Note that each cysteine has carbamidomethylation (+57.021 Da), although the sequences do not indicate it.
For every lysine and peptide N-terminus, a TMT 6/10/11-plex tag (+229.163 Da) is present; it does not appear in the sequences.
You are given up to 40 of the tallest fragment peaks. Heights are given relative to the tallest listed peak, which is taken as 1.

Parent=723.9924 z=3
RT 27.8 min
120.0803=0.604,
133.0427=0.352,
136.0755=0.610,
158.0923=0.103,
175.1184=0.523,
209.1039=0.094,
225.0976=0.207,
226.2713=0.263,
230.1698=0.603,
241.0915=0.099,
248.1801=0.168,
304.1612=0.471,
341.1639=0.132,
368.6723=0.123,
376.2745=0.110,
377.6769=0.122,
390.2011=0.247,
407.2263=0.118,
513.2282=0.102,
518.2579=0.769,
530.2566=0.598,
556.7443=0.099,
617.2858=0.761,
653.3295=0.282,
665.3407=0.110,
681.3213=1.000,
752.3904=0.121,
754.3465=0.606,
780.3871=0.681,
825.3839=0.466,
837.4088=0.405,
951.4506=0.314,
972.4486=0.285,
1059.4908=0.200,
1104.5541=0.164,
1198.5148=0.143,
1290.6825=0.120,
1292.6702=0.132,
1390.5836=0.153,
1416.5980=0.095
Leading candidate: CQYVGNCSFAHSPEER (confidence 99%)
Chemical formula: C88[13C]4H137N26[15N]O30S2
Monoisotopic mass: 2168.9571 Da
Precursor mass error: -0.8 ppm
Intensity explained: 87%
Bonds covered: 14 of 15
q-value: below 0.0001
Precursor neutral mass: 2168.955 Da
Peak identities:
120.0803=0.604 = F immonium,
133.0427=0.352 = C(cam) immonium,
136.0755=0.610 = Y immonium,
158.0923=0.103 = y1-NH3,
175.1184=0.523 = y1,
209.1039=0.094 = internal AH,
225.0976=0.207 = internal HS,
226.2713=0.263 = unassigned,
230.1698=0.603 = cleaved tag,
241.0915=0.099 = unassigned,
248.1801=0.168 = unassigned,
304.1612=0.471 = y2,
341.1639=0.132 = unassigned,
368.6723=0.123 = y6-H2O++,
376.2745=0.110 = unassigned,
377.6769=0.122 = y6++,
390.2011=0.247 = b1,
407.2263=0.118 = unassigned,
513.2282=0.102 = y4-NH3,
518.2579=0.769 = b2,
530.2566=0.598 = y4,
556.7443=0.099 = unassigned,
617.2858=0.761 = y5,
653.3295=0.282 = a3,
665.3407=0.110 = unassigned,
681.3213=1.000 = b3,
752.3904=0.121 = a4,
754.3465=0.606 = y6,
780.3871=0.681 = b4,
825.3839=0.466 = y7,
837.4088=0.405 = b5,
951.4506=0.314 = b6,
972.4486=0.285 = y8,
1059.4908=0.200 = y9,
1104.5541=0.164 = unassigned,
1198.5148=0.143 = b8,
1290.6825=0.120 = unassigned,
1292.6702=0.132 = unassigned,
1390.5836=0.153 = y12,
1416.5980=0.095 = unassigned

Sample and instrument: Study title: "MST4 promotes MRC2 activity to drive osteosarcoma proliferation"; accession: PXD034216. The sample was prepared from Homo sapiens. Experimental condition: strain: SaOS-2; material: osteosarcoma cells; tmt mix: MST4 overexpression and empty vector control, three replicates each. The peptides result from digestion with trypsin. Fragmentation was carried out by HCD, with Orbitrap Fusion as the instrument.